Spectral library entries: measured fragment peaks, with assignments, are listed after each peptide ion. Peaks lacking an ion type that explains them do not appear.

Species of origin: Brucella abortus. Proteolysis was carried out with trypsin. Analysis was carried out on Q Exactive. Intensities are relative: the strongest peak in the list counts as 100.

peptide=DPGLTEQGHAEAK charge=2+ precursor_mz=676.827
129.102,9 "y(1)-18" | 130.087,3 "y(1)-17" | 147.113,10 "y(1)" | 155.082,11 "int PG" | 185.093,23 "a(2)"
213.087,40 "b(2)" | 218.150,31 "y(2)" | 252.098,15 "b(3)-18" | 268.165,10 "int PGL" | 270.109,87 "b(3)"
329.184,8 "y(3)-18" | 347.193,4 "y(3)" | 355.198,25 "a(4)" | 383.193,14 "b(4)" | 418.231,15 "y(4)"
466.225,8 "b(5)-18" | 484.239,12 "b(5)" | 485.730,3 "y(9)(2+)" | 555.290,9 "y(5)" | 570.792,4 "y(11)(2+)"
595.273,3 "b(6)-18" | 610.303,11 "y(12)-18(2+)" | 612.315,19 "y(6)" | 613.291,3 "b(6)" | 619.312,38 "y(12)(2+)"
723.336,15 "b(7)-18" | 740.373,16 "y(7)" | 851.398,5 "y(8)-18" | 869.415,33 "y(8)" | 935.423,4 "b(9)"
952.446,4 "y(9)-18" | 970.460,100 "y(9)" | 1083.557,14 "y(10)" | 1122.543,3 "y(11)-18" | 1135.491,4 "b(11)"
1140.566,33 "y(11)"
Match probability: 99%

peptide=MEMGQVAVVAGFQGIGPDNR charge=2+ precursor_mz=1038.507
261.091,15 "b(2)" | 289.163,59 "y(2)" | 317.128,19 "int MGQ" | 558.263,46 "y(5)" | 676.277,12 "b(6)"
728.374,13 "y(7)" | 846.390,13 "b(8)" | 1060.511,79 "y(10)" | 1131.567,94 "y(11)" | 1230.622,100 "y(12)"
1329.683,50 "y(13)" | 1400.741,82 "y(14)" | 1499.794,38 "y(15)"
Match probability: 99%

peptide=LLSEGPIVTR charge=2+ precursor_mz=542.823
175.119,5 "y(1)" | 189.088,4 "int SE-28" | 199.179,47 "a(2)" | 200.185,4 "a(2)+i" | 201.125,2 "int LS"
217.082,4 "int SE" | 227.176,13 "b(2)" | 274.105,1 "int SEG" | 276.167,4 "y(2)" | 293.190,3 "y(5)(2+)"
296.198,2 "b(3)-18" | 314.208,3 "b(3)" | 321.699,1 "y(6)(2+)" | 375.236,6 "y(3)" | 488.322,1 "y(4)"
585.374,14 "y(5)" | 642.394,43 "y(6)" | 753.422,1 "y(7)-18" | 771.437,14 "y(7)" | 840.457,4 "y(8)-18"
841.446,3 "y(8)-17" | 858.470,100 "y(8)" | 971.554,11 "y(9)"
Match probability: 99%

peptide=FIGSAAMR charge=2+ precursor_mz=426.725
120.081,62 "imm. F" | 158.093,3 "y(1)-17" | 175.117,9 "y(1)" | 198.088,2 "int GSA-18" | 216.099,2 "int GSA"
233.165,45 "a(2)" | 261.161,4 "b(2)" | 287.137,4 "int GSAA" | 289.133,5 "y(2)-17" | 360.169,2 "y(3)-17"
377.199,2 "y(3)" | 448.233,4 "y(4)" | 535.267,7 "y(5)" | 574.279,4 "y(6)-18" | 575.261,4 "y(6)-17"
592.289,100 "y(6)" | 705.374,10 "y(7)"
Match probability: 99%